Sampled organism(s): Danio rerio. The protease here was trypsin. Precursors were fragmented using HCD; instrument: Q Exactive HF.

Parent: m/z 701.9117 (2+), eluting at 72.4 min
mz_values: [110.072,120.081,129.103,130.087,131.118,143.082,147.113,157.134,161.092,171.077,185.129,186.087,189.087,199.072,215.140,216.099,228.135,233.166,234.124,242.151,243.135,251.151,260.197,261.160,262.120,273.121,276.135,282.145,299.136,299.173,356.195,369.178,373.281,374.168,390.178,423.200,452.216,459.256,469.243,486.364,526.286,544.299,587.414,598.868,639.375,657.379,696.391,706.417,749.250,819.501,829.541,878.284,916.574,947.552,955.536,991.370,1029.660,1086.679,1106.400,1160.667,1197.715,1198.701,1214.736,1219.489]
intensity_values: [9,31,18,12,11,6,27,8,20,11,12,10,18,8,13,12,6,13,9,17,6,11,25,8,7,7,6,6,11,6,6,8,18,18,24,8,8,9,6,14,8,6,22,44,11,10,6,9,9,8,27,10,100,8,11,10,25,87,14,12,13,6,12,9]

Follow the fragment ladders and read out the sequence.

Taking the precursor at m/z 701.9117 with its charge of 2+, we get a neutral mass of 1401.809 Da.

y series read C-terminus first; origin at water plus a proton (19.018):
y1 147.113: +128.095 = K
y2 260.197: +113.084 = L/I
y3 373.281: +113.084 = L/I
y4 486.364: +113.083 = L/I
y5 587.414: +101.050 = T
y7 829.541: +242.127 = tentatively E + L/I, or K + N, order unknown
y8 916.574: +87.033 = S
y9 1029.660: +113.086 = L/I
y10 1086.679: +57.019 = G
y11 1214.736: +128.057 = Q
From the end of the y ladder to the whole peptide (MH+): 188.08 = tentatively G + M, or S + T, order unknown

b ions in order from the N-terminus, measured from a proton (1.007):
b2 189.087: +188.080 = tentatively G + M, or S + T, order unknown
b4 374.168: +185.081 = tentatively A + N, or G + Q, order unknown

Reading, N- to C-terminus: <188.080>QGLS<242.127>TLLLK (unresolved stretches are given as masses). Leu and Ile weigh the same, so both are written L.

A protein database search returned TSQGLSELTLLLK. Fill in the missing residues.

188.080 = TS (calculated 188.080)
242.127 = EL (calculated 242.127)
Total: 1401.808 Da calculated, 1401.809 Da from the precursor.

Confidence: 0.99
Labelled peaks:
y1	147.113
y2	260.197
y3	373.281
y4	486.364
y5	587.414
y7	829.541
y8	916.574
y9	1029.660
y10	1086.679
y11	1214.736
b2	189.087
b4	374.168
y1-H2O	129.103
y1-NH3	130.087
y11-NH3	1197.715
y11-H2O 2+	598.868
b2-H2O	171.077
b3-H2O	299.136
b5-H2O	469.243
a2	161.092
int(QG)	186.087
int(LT)	215.140
int(SQ)	216.099
int(EL)	243.135
int(SQG)	273.121
int(QGL)	299.173